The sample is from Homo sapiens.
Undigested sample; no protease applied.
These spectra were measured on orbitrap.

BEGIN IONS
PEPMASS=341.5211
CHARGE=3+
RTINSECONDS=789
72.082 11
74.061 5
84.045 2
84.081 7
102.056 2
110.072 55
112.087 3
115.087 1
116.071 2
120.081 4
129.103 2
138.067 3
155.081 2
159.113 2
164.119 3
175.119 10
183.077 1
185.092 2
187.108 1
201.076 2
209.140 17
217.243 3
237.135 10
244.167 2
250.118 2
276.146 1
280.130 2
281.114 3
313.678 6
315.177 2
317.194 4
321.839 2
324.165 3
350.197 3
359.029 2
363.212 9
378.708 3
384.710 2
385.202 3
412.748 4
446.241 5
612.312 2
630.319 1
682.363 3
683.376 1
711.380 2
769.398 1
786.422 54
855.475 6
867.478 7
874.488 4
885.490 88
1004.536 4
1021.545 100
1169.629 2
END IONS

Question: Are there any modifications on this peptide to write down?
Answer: No, nothing to report.

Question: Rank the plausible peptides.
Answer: {"HVSPREAAR": 0.99}

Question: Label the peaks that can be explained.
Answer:
mz,ion
72.082,imm. V
84.045,imm. E-H2O
102.056,imm. E
110.072,imm. H
112.087,imm. R-NH3
159.113,internal VS-CO
175.119,y1
185.092,internal SP
187.108,internal VS
209.140,a2
237.135,b2
317.194,y3
324.165,b3
350.197,y6²⁺
384.710,y7-H2O²⁺
385.202,y7-NH3²⁺
446.241,y4
682.363,y6-NH3
769.398,y7-NH3
786.422,y7
867.478,y8-H2O
885.490,y8

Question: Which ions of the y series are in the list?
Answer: y1, y3, y4, y6, y7 and y8.

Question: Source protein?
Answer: Peroxisomal leader peptide-processing protease (TYSND1, Q2T9J0), residues 372 to 380.